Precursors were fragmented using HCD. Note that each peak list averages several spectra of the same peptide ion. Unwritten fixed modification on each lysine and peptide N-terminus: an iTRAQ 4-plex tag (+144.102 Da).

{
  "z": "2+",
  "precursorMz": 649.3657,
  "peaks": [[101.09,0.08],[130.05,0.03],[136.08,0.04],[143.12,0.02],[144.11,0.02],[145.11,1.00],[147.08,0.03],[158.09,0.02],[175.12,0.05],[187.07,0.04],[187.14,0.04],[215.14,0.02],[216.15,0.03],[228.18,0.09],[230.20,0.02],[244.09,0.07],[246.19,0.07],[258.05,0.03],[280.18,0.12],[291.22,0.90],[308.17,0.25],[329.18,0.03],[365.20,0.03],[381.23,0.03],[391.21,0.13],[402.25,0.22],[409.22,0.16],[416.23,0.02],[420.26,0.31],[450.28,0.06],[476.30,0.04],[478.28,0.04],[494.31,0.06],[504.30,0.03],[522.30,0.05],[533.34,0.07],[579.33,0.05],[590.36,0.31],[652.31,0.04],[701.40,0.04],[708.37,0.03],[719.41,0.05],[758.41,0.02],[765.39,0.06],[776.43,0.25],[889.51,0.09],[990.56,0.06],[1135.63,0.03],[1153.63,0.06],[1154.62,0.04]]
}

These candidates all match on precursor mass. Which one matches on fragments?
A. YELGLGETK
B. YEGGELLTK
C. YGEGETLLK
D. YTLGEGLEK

The answer is D. Looking at matched b and y ions, we get 3 for A, 3 for B, 4 for C and 14 for D.

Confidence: very high
Annotation:
mz,ion
291.22,y1
420.26,y2
533.34,y3
590.36,y4
719.41,y5
776.43,y6
889.51,y7
990.56,y8
308.17,b1
409.22,b2
522.30,b3
579.33,b4
708.37,b5
765.39,b6
402.25,y2-H2O
701.40,y5-H2O
758.41,y6-H2O
391.21,b2-H2O
504.30,b3-H2O
280.18,a1
381.23,a2
494.31,a3
187.07,GE internal
187.14,TL-CO internal
215.14,TL internal
244.09,GEG internal
136.08,imm. Y
145.11,tag ion